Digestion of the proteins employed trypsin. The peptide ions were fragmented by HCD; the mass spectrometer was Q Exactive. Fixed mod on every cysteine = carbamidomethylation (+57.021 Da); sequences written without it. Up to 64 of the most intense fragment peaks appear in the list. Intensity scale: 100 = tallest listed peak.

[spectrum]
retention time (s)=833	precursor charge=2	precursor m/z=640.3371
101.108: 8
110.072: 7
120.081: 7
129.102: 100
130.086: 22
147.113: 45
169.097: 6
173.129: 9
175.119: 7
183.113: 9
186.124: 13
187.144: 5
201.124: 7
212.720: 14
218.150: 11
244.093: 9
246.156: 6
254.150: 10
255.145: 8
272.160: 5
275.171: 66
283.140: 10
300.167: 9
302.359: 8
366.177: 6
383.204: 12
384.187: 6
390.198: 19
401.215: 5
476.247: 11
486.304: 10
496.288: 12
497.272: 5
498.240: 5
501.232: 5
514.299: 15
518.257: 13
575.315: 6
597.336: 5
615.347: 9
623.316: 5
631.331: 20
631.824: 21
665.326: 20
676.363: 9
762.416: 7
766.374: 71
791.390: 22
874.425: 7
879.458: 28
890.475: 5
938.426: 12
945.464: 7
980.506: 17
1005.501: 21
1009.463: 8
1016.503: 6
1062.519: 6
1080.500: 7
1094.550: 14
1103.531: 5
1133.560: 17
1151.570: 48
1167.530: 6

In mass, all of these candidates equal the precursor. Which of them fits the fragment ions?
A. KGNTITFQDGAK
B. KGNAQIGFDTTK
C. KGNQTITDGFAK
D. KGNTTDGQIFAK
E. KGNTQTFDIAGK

A, which is KGNTITFQDGAK.

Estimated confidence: 99%
Ion assignments: 129.102 y1-H2O; 766.374 y7; 275.171 y3; 1151.570 y11; 147.113 y1; 879.458 y8; 130.086 y1-NH3; 1005.501 b9; 631.824 prec-NH3++; 665.326 y6; 631.331 prec-H2O++; 390.198 y4; 980.506 y9; 1133.560 b11; 514.299 b5; 1094.550 y10; 518.257 y5; 186.124 b2; 496.288 b5-H2O; 383.204 b4-H2O; 218.150 y2; 486.304 a5; 283.140 b3-NH3; 244.093 internal-QD; 300.167 b3; 615.347 b6; 101.108 a1; 762.416 b7; 201.124 y2-NH3; 120.081 imm. F; 1062.519 b10; 384.187 b4-NH3; 169.097 b2-NH3; 401.215 b4; 890.475 b8; 501.232 y5-NH3; 597.336 b6-H2O; 497.272 b5-NH3